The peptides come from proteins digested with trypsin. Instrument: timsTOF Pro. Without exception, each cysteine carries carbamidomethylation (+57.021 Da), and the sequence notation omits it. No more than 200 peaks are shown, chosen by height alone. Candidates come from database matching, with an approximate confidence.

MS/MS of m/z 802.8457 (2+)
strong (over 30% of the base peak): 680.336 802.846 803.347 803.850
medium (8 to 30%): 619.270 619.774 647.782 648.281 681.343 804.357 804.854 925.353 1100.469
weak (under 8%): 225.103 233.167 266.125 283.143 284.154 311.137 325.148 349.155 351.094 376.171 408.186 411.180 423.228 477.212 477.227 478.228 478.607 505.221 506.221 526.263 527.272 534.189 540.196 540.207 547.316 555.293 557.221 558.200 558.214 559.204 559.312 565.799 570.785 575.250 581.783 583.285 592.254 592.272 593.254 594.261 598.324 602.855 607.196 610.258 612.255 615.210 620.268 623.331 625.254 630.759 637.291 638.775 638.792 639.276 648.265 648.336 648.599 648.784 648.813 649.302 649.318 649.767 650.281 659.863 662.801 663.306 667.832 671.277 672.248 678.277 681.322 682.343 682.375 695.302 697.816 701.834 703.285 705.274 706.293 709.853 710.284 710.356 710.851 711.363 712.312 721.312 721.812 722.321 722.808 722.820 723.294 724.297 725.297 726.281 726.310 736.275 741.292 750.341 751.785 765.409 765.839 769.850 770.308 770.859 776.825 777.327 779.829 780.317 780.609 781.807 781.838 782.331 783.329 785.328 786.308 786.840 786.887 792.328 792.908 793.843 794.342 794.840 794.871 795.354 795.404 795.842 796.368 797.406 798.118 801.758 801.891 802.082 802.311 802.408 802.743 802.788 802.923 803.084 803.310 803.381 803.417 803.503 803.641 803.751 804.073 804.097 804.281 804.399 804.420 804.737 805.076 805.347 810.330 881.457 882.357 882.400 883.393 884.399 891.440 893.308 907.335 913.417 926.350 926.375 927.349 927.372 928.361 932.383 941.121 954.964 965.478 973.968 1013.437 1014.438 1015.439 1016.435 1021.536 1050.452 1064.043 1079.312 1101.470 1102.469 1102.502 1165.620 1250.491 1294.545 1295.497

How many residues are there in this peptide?
Length: 14 residues.

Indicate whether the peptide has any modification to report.
Negative.

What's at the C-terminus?
R (arginine).

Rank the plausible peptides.
YFGHSMSDPGTSYR (99%)

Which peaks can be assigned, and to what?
[(283.143, "a2"), (311.137, "b2"), (408.186, "y3-NH3"), (477.227, "a4"), (478.228, "a4 13C"), (505.221, "b4"), (506.221, "b4 13C"), (526.263, "y4"), (583.285, "y5"), (592.254, "b5"), (593.254, "b5 13C"), (610.258, "y11-H2O^2"), (619.270, "y11^2"), (619.774, "y11^2 13C"), (625.254, "b12-H2O^2"), (638.775, "y12-H2O^2"), (639.276, "y12-H2O^2 13C"), (647.782, "y12^2"), (648.281, "y12^2 13C"), (648.784, "y12^2 13C2"), (663.306, "y6-NH3"), (680.336, "y6"), (681.343, "y6 13C"), (682.343, "y6 13C2"), (695.302, "a6"), (705.274, "b6-H2O"), (712.312, "y13-H2O^2"), (721.312, "y13^2"), (721.812, "y13^2 13C"), (723.294, "b6"), (724.297, "b6 13C"), (725.297, "b6 13C2"), (782.331, "a7"), (793.843, "prec-H2O^2"), (794.342, "prec-H2O^2 13C"), (794.840, "prec-H2O^2 13C2"), (802.846, "prec^2"), (810.330, "b7"), (882.400, "y8"), (907.335, "b8-H2O"), (925.353, "b8"), (926.350, "b8 13C"), (927.349, "b8 13C2"), (1013.437, "y9"), (1014.438, "y9 13C"), (1015.439, "y9 13C2"), (1016.435, "y9 13C3"), (1100.469, "y10"), (1101.470, "y10 13C"), (1102.469, "y10 13C2"), (1294.545, "y12")]

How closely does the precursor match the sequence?
Theory gives m/z 802.8435; the error is then +2.7 ppm.

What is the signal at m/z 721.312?
The signal at m/z 721.312 corresponds to y13^2, namely the last 13 residues (FGHSMSDPGTSYR), charge 2+.

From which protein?
Pyruvate dehydrogenase E1 component subunit alpha (EDS130_LOCUS32181, A0A814B4C4, Adineta ricciae), residues 302 to 315; number of other genes with the same peptide: 12.

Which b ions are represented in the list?
b2, b4, b5, b6, b7 and b8.